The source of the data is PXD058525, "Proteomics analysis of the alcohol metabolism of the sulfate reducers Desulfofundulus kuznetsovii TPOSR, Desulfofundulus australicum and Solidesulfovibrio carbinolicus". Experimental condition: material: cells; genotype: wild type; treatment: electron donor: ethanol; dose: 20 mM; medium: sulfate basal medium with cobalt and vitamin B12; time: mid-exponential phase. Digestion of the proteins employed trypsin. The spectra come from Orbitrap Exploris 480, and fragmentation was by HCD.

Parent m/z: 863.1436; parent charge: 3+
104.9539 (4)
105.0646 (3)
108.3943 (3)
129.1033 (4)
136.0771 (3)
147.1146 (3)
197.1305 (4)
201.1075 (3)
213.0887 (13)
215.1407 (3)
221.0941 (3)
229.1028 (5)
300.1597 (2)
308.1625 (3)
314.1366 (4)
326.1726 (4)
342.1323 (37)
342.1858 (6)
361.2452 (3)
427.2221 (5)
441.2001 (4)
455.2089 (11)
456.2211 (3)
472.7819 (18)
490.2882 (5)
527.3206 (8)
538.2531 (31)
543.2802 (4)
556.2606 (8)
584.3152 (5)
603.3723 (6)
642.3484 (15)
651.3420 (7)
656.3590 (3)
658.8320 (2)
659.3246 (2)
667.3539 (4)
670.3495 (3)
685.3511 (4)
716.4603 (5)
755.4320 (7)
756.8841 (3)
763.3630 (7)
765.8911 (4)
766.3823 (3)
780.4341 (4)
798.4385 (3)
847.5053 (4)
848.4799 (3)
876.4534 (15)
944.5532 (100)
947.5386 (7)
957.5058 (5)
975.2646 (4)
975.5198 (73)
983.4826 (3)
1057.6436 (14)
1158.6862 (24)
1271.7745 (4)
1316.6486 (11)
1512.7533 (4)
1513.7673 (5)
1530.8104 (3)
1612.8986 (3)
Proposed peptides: {"GYIDKGELVPDEITIPMILETLK": 0.99}
Formula: C118H195N25O37S
Calculated mass: 2586.3866 Da
Share of listed intensity explained: 72%
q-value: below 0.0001
Measured neutral mass: 2586.409 Da
Explained peaks:
129.1033 y1-H2O+
136.0771 Y immonium
147.1146 y1+
197.1305 internal VP
201.1075 internal PM-CO
213.0887 internal PD
215.1407 internal IT
221.0941 b2+
229.1028 internal PM
300.1597 internal GEL
342.1323 internal PDE
342.1858 internal IPM
361.2452 y3+
441.2001 internal VPDE
472.7819 y8++
490.2882 y4+
584.3152 internal PMILE
603.3723 y5+
658.8320 b12++
716.4603 y6+
756.8841 b14-H2O++
763.3630 b7+
765.8911 b14++
798.4385 y14-NH3++
847.5053 y7+
876.4534 b8+
944.5532 y8+
957.5058 b9-H2O+
975.5198 b9+
1057.6436 y9+
1158.6862 y10+
1271.7745 y11+
1316.6486 b12+
1512.7533 b14-H2O+
1513.7673 b14-NH3+
1612.8986 y14+